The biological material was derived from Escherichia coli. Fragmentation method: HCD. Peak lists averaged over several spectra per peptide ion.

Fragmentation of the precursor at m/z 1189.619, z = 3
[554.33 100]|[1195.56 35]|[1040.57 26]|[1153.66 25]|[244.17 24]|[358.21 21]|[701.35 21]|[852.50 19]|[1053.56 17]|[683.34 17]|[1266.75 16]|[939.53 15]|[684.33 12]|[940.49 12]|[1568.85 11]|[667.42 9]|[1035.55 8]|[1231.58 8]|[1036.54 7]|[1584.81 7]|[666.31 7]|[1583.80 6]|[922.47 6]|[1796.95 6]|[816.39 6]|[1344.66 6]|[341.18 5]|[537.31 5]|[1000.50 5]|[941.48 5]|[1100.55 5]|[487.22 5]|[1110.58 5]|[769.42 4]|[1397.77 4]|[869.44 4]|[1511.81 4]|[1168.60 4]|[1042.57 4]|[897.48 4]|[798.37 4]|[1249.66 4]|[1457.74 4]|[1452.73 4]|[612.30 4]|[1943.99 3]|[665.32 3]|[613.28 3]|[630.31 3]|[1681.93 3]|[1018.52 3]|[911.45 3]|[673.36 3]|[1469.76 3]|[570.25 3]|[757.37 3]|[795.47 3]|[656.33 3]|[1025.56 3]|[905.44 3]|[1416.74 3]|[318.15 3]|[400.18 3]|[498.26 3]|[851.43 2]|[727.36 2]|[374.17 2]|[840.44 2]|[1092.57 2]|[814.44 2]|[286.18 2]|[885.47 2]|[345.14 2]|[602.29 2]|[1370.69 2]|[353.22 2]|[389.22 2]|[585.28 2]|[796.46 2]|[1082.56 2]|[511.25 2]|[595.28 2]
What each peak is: {"y2 +PK": 244.17, "y3 +N": 358.21, "y5 +PV": 554.33, "y6 +I": 667.42, "y7 +Q": 795.47, "y8 +G": 852.50, "y9 +S": 939.53, "y10 +T": 1040.57, "y11 +I": 1153.66, "y12 +I": 1266.75, "b3 +TIA": 286.18, "b6 +TEN": 630.31, "b7 +A": 701.35, "b9 +PA": 869.44, "b11 +AI": 1053.56, "b12 +G": 1110.58, "b14 +PY": 1370.69, "b15 +V": 1469.76, "y3-NH3": 341.18, "y5-NH3": 537.31, "b5-H2O": 498.26, "b6-H2O": 612.30, "b6-NH3": 613.28, "b7-H2O": 683.34, "b9-H2O": 851.43, "b10-H2O": 922.47, "b11-H2O": 1035.55, "b11-NH3": 1036.54, "b12-H2O": 1092.57, "b15-NH3": 1452.73, "a7": 673.36, "a11": 1025.56, "internal GPY": 318.15, "internal TEN": 345.14, "internal PAAI": 353.22, "internal TSGQ": 374.17, "internal QGVD": 400.18, "b7-H2O iso1": 684.33}
Ranking:
* TIATENAPAAIGPYVQGVDLGN(deam)M(ox)IITSGQIPVNPK, probability 0.95
Elemental formula: C157H256N40O52S; Calculated mass: 3565.8338 Da; Intensity explained: 66%; Cleavages seen: 18 of 34; Protein match: 2-iminobutanoate/2-iminopropanoate deaminase (ridA, P0AF93); Order not shown by the fragments: T1-A3, T4-N6, P8-A9, A10-I11, P13-Y14, Q16-M23, P31-V32, P34-K35